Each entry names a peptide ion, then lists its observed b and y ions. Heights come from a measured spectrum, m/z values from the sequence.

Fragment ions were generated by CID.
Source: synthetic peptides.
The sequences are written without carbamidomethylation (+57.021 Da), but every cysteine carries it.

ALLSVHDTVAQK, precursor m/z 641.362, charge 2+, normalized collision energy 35
185.128; 3 b_2
275.171; 3 y_2
298.213; 6 b_3
311.190; 1 b_6^2
346.208; 11 y_3
385.245; 6 b_4
399.709; 15 y_7^2
419.227; 1 b_8^2
445.277; 5 y_4
449.243; 6 y_8^2
468.761; 1 b_9^2
484.313; 6 b_5
492.759; 32 y_9^2
504.280; 2 b_10^2
546.325; 19 y_5
549.301; 82 y_10^2
605.843; 9 y_11^2
621.372; 17 b_6
661.352; 33 y_6
736.399; 12 b_7
798.410; 100 y_7
837.446; 5 b_8
897.479; 24 y_8
936.515; 15 b_9
984.511; 43 y_9
1007.552; 16 b_10
1097.595; 14 y_10
1135.611; 18 b_11
1210.679; 1 y_11

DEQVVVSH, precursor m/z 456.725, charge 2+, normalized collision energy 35
156.077; 12 y_1
221.126; 1 y_4^2
243.109; 18 y_2
245.077; 31 b_2
334.690; 25 y_6^2
342.177; 54 y_3
373.135; 42 b_3
399.211; 7 y_7^2
441.246; 100 y_4
472.204; 43 b_4
540.314; 65 y_5
571.272; 46 b_5
668.373; 57 y_6
670.341; 16 b_6
757.373; 4 b_7
797.415; 1 y_7

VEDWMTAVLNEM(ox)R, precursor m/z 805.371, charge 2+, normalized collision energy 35
229.118; 1 b_2
322.154; 8 y_2
344.145; 8 b_3
389.200; 1 y_6^2
451.197; 13 y_3
475.242; 1 y_8^2
530.225; 11 b_4
565.240; 83 y_4
633.802; 8 y_10^2
661.265; 30 b_5
678.324; 100 y_5
691.316; 14 y_11^2
755.837; 4 y_12^2
762.313; 20 b_6
777.392; 77 y_6
833.350; 32 b_7
848.429; 42 y_7
932.418; 54 b_8
949.477; 72 y_8
1045.502; 48 b_9
1080.518; 34 y_9
1159.545; 8 b_10
1266.597; 9 y_10
1288.588; 7 b_11
1381.624; 9 y_11
1435.623; 5 b_12
1510.667; 1 y_12

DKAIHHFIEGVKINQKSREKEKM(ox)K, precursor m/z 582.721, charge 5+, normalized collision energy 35
184.433; 1 y_4^3
189.108; 1 b_5^3
227.132; 4 y_5^3
244.129; 6 b_2
270.146; 1 y_6^3
276.147; 3 y_4^2
283.158; 1 b_5^2
294.148; 3 y_2
315.166; 3 b_3
321.512; 1 b_8^3
322.180; 3 y_7^3
340.194; 1 y_5^2
351.688; 8 b_6^2
364.526; 1 b_9^3
383.533; 1 b_10^3
393.889; 1 y_9^3
404.715; 2 y_6^2
416.556; 4 b_11^3
422.243; 3 y_3
425.222; 29 b_7^2
428.250; 4 b_4
436.575; 1 y_10^3
459.254; 4 b_12^3
474.589; 4 y_11^3
481.764; 14 b_8^2
482.766; 5 y_7^2
496.949; 4 b_13^3
512.284; 12 y_12^3
526.282; 9 y_8^2
534.963; 4 b_14^3
546.285; 8 b_9^2
551.286; 12 y_4
554.982; 12 y_13^3
565.309; 38 b_5
574.796; 6 b_10^2
577.649; 1 b_15^3
588.005; 8 y_14^3
590.329; 6 y_9^2
607.012; 19 y_15^3
620.348; 1 b_16^3
624.330; 8 b_11^2
650.026; 30 y_16^3
654.359; 13 y_10^2
679.381; 10 y_5
688.378; 100 b_12^2
701.392; 10 b_18^3
702.368; 15 b_6
711.380; 12 y_11^2
736.744; 45 y_18^3
744.406; 7 b_19^3
744.920; 6 b_13^2
767.922; 7 y_12^2
782.430; 29 y_19^3
787.105; 4 b_20^3
808.423; 2 y_6
831.970; 5 y_13^2
849.437; 3 b_7
865.811; 1 y_21^3
872.817; 2 b_22^3
881.504; 1 y_14^2
889.490; 1 y_22^3
910.015; 4 y_15^2
921.829; 1 b_23^3
962.521; 1 b_8
964.524; 1 y_7
973.534; 1 b_17^2
974.536; 2 y_16^2
1051.556; 1 y_8
1051.584; 1 b_18^2
1091.563; 1 b_9
1104.612; 1 y_18^2
1148.585; 1 b_10
1173.142; 1 y_19^2
1179.651; 1 y_9
1180.153; 1 b_20^2
1241.671; 1 y_20^2
1244.675; 1 b_21^2
1247.653; 1 b_11
1307.710; 1 y_10

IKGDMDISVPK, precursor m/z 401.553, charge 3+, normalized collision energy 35
147.113; 1 y_1
150.108; 1 b_3^2
172.121; 1 y_3^2
207.621; 1 b_4^2
215.637; 6 y_4^2
242.186; 2 b_2
244.166; 14 y_2
272.179; 17 y_5^2
273.141; 3 b_5^2
299.208; 1 b_3
329.692; 5 y_6^2
330.655; 33 b_6^2
343.234; 14 y_3
387.197; 38 b_7^2
395.212; 8 y_7^2
414.235; 2 b_4
430.266; 100 y_4
452.726; 1 y_8^2
480.247; 1 b_9^2
481.237; 4 y_9^2
528.773; 2 b_10^2
543.350; 15 y_5
545.275; 10 b_5
545.284; 10 y_10^2
658.377; 5 y_6
660.302; 40 b_6
773.386; 4 b_7
789.417; 1 y_7
860.418; 1 b_8
961.466; 1 y_9

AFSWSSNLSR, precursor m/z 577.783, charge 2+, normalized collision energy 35
175.119; 6 y_1
219.113; 28 b_2
262.151; 15 y_2
306.145; 16 b_3
332.175; 52 y_6^2
375.235; 25 y_3
425.214; 4 y_7^2
468.730; 48 y_8^2
489.278; 77 y_4
492.224; 13 b_4
542.265; 24 y_9^2
663.342; 100 y_6
666.288; 6 b_6
780.331; 7 b_7
849.421; 42 y_7
893.415; 10 b_8
936.453; 92 y_8
980.447; 7 b_9
1083.522; 1 y_9